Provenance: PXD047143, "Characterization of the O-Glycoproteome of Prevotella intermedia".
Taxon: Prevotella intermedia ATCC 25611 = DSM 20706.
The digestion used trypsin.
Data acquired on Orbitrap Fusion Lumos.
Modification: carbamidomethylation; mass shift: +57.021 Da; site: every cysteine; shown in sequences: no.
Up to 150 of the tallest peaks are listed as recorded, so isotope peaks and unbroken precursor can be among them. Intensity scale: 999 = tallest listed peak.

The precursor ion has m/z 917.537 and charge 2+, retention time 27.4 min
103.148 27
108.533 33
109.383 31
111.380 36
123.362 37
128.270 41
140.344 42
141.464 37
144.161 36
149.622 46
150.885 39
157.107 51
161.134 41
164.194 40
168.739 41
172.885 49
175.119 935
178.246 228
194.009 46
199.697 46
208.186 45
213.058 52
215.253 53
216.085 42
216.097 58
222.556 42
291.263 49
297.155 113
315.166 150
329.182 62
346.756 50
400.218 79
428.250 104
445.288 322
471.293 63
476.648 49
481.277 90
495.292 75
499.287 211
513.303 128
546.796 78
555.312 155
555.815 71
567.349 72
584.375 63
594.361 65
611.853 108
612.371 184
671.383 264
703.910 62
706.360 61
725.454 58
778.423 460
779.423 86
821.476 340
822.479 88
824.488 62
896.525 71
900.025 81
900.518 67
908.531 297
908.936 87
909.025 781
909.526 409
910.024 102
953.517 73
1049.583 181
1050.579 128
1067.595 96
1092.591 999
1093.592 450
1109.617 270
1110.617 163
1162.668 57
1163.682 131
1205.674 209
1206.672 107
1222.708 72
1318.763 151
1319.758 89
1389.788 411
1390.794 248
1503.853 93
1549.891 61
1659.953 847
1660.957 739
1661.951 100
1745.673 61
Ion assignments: y1-H2O (157.107), y1 (175.119), internal SQ (216.097), b3-H2O (297.155), b3 (315.166), internal SQL (329.182), internal SQLA (400.218), b4 (428.250), y4 (445.288), a5 (471.293), b5-H2O (481.277), b5 (499.287), y10-NH3++ (546.796), y10++ (555.312), y10++ isotope (555.815), a6 (584.375), b6-H2O (594.361), y11++ (611.853), b6 (612.371), y6 (671.383), y13++ (703.910), b7 (725.454), b16-H2O++ (821.476), y15++ (824.488), precursor-H2O++ (908.531), precursor-NH3++ (909.025), precursor-NH3++ isotope (909.526), precursor-NH3++ 2nd isotope (910.024), y10-NH3 (1092.591), y10-NH3 isotope (1093.592), y10 (1109.617), y10 isotope (1110.617), b11 (1163.682), y11-NH3 (1205.674), y11-NH3 isotope (1206.672), y11 (1222.708), y12-NH3 (1318.763), y12-NH3 isotope (1319.758), b13 (1389.788), b13 isotope (1390.794), b16 (1659.953), b16 isotope (1660.957), b16 2nd isotope (1661.951)
Proposed peptides: {"VSQLALLPQGRPEAAKR": "secure"}
Modifications: none | Chemical formula: C80H140N26O23 | Monoisotopic mass: 1833.0585 Da | Matched intensity: 76% | Bond coverage: 9 of 16 | Order not shown by the fragments: V1-S2, P8-R11, P12-E13, A14-K16